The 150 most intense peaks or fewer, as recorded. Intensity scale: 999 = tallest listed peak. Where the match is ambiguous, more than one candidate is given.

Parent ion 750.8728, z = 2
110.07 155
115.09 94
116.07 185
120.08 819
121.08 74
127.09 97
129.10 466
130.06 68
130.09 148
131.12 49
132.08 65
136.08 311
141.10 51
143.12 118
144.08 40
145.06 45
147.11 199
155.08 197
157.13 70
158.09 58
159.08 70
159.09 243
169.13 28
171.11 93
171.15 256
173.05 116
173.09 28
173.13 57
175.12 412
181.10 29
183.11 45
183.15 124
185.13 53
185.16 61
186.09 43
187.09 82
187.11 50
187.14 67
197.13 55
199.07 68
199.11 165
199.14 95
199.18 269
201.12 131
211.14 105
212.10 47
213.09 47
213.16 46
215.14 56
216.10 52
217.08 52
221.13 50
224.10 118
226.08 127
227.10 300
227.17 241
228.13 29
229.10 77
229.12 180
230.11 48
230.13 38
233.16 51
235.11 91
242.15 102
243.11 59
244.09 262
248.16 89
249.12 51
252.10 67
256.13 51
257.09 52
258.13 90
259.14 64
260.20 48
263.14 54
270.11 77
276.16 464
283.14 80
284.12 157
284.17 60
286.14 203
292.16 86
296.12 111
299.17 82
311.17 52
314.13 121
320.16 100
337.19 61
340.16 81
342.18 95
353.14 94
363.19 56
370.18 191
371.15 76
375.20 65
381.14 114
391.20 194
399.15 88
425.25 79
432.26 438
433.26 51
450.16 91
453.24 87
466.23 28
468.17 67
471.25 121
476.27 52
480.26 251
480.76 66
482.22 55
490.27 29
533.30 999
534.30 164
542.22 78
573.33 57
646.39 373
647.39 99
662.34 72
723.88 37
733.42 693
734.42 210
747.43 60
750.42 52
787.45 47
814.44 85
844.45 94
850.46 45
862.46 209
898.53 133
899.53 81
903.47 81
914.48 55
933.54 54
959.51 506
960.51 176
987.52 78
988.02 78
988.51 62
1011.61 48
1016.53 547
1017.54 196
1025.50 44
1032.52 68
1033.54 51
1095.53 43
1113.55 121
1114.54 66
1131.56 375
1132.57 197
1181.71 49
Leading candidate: C[Pyro-carbamidomethyl]LIDGPESITGVTR - 70%; or something else - 30%
Measured neutral mass: 1499.731 Da
Interpreted peaks:
175.12 y1
276.16 y2
432.26 y4
533.30 y5
646.39 y6
733.42 y7
862.46 y8
959.51 y9
480.26 y9 2+
1016.53 y10
1131.56 y11
257.09 b2
370.18 b3
542.22 b5
158.09 y1-NH3
259.14 y2-NH3
844.45 y8-H2O
471.25 y9-H2O 2+
1113.55 y11-H2O
229.10 a2
342.18 a3
270.11 internal-DGP
284.12 internal-GPE
286.14 internal-IDG
296.12 internal-PES-H2O
314.13 internal-PES
371.15 internal-GPES
399.15 internal-DGPE
433.26 y4 isotope
480.76 y9 2+ isotope
534.30 y5 isotope
647.39 y6 isotope
734.42 y7 isotope
960.51 y9 isotope
1017.54 y10 isotope
1114.54 y11-H2O isotope
1132.57 y11 isotope

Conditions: Organism: Phaeodactylum tricornutum. Conditions of this sample: material: cells. Protease: trypsin. The data come from Q Exactive Plus.